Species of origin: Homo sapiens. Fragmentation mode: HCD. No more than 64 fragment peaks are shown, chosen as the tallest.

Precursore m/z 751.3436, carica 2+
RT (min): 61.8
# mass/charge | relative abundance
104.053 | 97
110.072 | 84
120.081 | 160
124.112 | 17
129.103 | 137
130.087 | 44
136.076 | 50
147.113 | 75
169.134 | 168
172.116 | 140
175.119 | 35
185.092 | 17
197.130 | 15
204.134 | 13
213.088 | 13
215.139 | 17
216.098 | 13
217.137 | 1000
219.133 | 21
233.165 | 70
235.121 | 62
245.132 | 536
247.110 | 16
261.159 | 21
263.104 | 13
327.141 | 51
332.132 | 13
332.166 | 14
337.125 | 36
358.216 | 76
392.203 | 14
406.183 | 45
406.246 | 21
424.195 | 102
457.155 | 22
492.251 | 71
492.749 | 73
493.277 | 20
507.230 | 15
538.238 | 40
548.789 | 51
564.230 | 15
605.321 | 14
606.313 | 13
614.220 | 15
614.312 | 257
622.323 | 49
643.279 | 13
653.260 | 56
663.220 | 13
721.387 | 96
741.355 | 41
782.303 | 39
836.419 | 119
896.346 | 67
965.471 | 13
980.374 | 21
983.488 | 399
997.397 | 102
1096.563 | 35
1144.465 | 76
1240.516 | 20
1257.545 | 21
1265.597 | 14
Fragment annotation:
104.053 immonium M
110.072 immonium H
120.081 immonium F
216.098 internal TN
217.137 a(2)
233.165 internal LF-CO
235.121 internal PH
245.132 b(2)
261.159 internal LF
327.141 y(3)
358.216 b(3)
392.203 internal MLF
406.183 y(4)-H2O
424.195 y(4)
538.238 y(5)
564.230 y(10)-NH3^2
653.260 y(6)
782.303 y(7)
896.346 y(8)
980.374 y(9)-NH3
997.397 y(9)
1144.465 y(10)
1240.516 y(11)-NH3
1257.545 y(11)
Call: IMLFTNEDNPHGN (firm, 99%)
Elemental formula: C64H96N18O22S
Theoretical neutral mass: 1500.6667 Da
Matched intensity: 56%
Source protein: X-ray repair cross-complementing protein 6 (XRCC6, P12956)
Residues: 166-178
Taxon: Homo sapiens
Order taken from the database: I1-M2, H11-N13